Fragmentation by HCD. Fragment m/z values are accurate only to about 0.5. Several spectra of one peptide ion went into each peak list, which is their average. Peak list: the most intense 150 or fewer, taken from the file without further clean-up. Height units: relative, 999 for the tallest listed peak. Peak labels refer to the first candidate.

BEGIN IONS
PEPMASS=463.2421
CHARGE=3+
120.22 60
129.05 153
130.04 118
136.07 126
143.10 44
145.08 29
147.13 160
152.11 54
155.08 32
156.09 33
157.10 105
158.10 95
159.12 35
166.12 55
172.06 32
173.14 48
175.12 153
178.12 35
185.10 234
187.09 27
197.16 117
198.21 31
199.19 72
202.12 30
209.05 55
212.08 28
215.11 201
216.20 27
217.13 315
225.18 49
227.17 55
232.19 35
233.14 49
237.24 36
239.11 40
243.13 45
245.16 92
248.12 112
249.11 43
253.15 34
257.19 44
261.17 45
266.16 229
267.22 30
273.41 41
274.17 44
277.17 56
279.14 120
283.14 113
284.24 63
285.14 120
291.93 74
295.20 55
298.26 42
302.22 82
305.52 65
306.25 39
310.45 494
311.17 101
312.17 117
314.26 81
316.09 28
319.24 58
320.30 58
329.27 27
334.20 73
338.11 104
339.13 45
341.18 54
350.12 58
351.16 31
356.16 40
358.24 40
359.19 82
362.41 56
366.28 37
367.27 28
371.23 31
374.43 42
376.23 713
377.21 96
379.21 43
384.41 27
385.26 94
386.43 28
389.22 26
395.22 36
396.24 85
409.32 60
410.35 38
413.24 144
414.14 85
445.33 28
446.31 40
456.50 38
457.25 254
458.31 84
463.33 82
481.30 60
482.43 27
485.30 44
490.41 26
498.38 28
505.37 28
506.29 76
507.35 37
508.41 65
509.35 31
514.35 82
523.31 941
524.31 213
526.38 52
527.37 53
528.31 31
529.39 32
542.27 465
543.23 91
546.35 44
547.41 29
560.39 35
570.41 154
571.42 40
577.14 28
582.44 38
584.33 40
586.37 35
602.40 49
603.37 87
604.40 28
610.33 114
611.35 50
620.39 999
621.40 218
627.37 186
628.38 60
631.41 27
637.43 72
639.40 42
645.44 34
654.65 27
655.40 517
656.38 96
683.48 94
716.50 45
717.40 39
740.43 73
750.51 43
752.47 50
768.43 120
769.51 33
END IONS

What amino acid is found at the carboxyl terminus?
The residue is arginine (R).

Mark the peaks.
y(1) 175.12, y(2) 232.19, y(3) 319.24, y(4) 376.23, y(5) 523.31, y(6) 620.39, y(6)++ 310.45, b(2) 129.05, b(3) 266.16, b(4) 413.24, b(5) 542.27, b(6) 655.40, b(7) 768.43, y(1)-H2O 157.10, y(2)-NH3 215.11, y(4)-NH3 359.19, y(6)-NH3 603.37, b(3)-H2O 248.12, y(4) iso1 377.21, y(5) iso1 524.31, b(5) iso1 543.23, y(6)-NH3 iso1 604.40, y(6) iso1 621.40, b(6) iso1 656.38, b(7) iso1 769.51

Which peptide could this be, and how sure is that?
GAHFELLPFGSGR, probability 99%

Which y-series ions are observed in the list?
y1, y2, y3, y4, y5 and y6.

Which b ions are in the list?
b2, b3, b4, b5, b6 and b7.

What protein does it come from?
Dimethylnonatriene synthase (CYP92C5, A0A1D6HSP4), residues 449 to 461.